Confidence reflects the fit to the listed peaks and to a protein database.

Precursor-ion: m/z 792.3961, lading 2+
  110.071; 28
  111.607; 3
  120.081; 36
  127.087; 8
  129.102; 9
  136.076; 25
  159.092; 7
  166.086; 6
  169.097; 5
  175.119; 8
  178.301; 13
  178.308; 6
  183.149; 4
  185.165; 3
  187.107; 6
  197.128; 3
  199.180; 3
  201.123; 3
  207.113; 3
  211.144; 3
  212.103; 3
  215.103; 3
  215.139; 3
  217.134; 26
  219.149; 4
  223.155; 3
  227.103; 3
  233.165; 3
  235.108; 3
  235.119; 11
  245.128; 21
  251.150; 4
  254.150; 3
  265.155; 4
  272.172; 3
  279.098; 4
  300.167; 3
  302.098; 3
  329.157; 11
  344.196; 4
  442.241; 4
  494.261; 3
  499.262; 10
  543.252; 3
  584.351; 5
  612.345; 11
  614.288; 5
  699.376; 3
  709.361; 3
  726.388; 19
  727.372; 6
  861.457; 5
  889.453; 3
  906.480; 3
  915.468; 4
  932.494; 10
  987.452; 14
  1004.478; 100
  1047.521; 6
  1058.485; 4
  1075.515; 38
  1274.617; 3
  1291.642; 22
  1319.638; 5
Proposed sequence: RGDIGLNYDAPFVF (confidence 99%)
Calculated monoisotopic mass: 1582.7780 Da
Error: -0.2 ppm
Backbone bonds with an ion: 10 of 13
Protein: protein-glutamine gamma-glutamyltransferase (O3P69_015979, A0AAW0T978)
Peak labels: {"166.086": "y1", "265.155": "y2", "329.157": "b3", "442.241": "b4", "499.262": "b5", "612.345": "b6", "726.388": "b7", "889.453": "b8", "1004.478": "b9", "1075.515": "b10", "1319.638": "b12", "709.361": "b7-NH3", "987.452": "b9-NH3", "1058.485": "b10-NH3", "584.351": "a6", "861.457": "a8", "1047.521": "a10", "1291.642": "a12", "169.097": "internal-AP", "217.134": "internal-PF-CO", "245.128": "internal-PF", "279.098": "internal-YD", "344.196": "internal-PFV", "120.081": "immonium F", "136.076": "immonium Y"}

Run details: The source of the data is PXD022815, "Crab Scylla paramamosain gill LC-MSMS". The analysed material came from Scylla paramamosain. Proteins were proteolysed with trypsin. MS instrument: Orbitrap Fusion Lumos | fragmentation: HCD.